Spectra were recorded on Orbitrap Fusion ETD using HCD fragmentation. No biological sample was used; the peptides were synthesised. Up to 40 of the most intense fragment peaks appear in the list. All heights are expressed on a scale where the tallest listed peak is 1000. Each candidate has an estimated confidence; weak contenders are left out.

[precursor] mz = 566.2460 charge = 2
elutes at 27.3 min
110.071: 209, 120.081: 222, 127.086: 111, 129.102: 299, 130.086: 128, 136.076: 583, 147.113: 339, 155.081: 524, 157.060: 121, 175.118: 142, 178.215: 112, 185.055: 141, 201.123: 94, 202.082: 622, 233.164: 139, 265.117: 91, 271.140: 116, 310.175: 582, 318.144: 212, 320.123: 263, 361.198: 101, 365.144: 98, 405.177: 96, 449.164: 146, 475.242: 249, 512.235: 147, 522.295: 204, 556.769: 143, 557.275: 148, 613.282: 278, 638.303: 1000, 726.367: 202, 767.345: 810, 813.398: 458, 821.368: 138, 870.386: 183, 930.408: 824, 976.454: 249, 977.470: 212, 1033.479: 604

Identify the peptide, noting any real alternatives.
SNYEYNWR
P(correct): 99%
Not ruled out: n/a

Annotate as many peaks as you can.
Imm-Y 136.076
y1 175.118
b2-NH3 185.055
b2 202.082
y2 361.198
b3 365.144
y3 475.242
y4 638.303
y5 767.345
y6 930.408

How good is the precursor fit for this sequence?
Using the theoretical m/z of 566.2463, one obtains an error of -0.6 ppm.